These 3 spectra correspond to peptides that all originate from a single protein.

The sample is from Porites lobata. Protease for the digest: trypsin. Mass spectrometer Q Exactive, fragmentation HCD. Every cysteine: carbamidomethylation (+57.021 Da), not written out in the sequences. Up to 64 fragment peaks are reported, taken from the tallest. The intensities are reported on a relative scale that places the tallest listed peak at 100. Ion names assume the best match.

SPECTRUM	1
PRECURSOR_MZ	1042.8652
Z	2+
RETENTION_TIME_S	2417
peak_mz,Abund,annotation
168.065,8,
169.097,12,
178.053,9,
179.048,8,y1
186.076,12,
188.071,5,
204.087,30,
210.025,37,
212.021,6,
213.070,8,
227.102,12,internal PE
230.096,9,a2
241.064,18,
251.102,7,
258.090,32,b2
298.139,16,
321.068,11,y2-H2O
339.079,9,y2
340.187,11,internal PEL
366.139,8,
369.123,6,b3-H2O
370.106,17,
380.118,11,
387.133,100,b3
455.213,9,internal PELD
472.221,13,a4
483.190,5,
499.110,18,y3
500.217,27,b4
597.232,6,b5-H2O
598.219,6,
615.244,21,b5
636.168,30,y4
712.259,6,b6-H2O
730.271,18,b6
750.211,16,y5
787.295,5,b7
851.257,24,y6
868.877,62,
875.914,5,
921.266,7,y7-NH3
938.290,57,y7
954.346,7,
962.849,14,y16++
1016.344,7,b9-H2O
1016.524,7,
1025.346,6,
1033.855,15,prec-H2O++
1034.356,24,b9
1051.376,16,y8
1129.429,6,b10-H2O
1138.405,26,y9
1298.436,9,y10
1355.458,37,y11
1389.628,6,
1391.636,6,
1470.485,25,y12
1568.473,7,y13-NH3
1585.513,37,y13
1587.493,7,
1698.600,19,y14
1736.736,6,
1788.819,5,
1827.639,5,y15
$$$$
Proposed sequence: CPELDDGCSLSTNHCCC
Match confidence: 99%

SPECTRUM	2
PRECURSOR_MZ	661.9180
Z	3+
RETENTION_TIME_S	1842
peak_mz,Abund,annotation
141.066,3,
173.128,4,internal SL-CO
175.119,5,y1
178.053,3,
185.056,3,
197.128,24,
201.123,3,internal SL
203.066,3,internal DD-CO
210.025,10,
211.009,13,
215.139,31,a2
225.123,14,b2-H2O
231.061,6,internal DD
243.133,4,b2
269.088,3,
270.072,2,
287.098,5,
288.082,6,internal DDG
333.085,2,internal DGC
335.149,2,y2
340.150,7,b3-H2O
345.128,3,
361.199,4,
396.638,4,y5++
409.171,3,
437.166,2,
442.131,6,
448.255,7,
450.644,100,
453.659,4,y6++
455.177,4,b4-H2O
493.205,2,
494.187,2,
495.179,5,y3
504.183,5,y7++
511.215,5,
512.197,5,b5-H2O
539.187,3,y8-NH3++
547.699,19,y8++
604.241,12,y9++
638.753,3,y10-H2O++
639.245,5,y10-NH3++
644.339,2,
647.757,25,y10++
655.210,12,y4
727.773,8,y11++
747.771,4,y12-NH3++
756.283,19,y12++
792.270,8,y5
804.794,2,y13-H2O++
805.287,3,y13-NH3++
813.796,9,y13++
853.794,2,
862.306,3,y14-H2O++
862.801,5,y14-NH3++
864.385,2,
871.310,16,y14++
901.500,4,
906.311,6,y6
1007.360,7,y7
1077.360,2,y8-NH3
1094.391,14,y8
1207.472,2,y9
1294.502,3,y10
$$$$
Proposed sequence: ELDDGCSLSTNHCCCR
Match confidence: 99%

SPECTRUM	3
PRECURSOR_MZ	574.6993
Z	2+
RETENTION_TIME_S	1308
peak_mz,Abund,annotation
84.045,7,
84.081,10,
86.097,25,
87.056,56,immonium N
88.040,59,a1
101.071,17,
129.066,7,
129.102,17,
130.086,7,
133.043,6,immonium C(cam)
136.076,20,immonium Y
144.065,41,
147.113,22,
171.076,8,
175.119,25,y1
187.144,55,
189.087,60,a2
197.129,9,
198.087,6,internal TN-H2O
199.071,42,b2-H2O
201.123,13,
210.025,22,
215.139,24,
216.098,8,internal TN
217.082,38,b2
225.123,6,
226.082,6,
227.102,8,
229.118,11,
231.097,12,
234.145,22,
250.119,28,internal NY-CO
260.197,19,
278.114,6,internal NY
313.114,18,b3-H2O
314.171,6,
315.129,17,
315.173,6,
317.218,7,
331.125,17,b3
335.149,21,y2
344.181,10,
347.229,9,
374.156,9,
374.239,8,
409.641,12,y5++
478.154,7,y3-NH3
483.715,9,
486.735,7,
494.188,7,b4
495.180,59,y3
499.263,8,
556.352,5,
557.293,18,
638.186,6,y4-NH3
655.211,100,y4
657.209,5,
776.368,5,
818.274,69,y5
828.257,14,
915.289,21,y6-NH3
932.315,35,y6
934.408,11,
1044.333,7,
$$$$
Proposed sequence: DTNYCCCR
Match confidence: 99%

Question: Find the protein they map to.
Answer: Uncharacterized protein (PLOB_00001912, A0ABN8Q3T8).

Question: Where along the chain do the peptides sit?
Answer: DTNYCCCR (229-236), CPELDDGCSLSTNHCCC (276-292), ELDDGCSLSTNHCCCR (278-293).

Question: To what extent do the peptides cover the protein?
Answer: The covered part amounts to 26 of 343 residues (8%).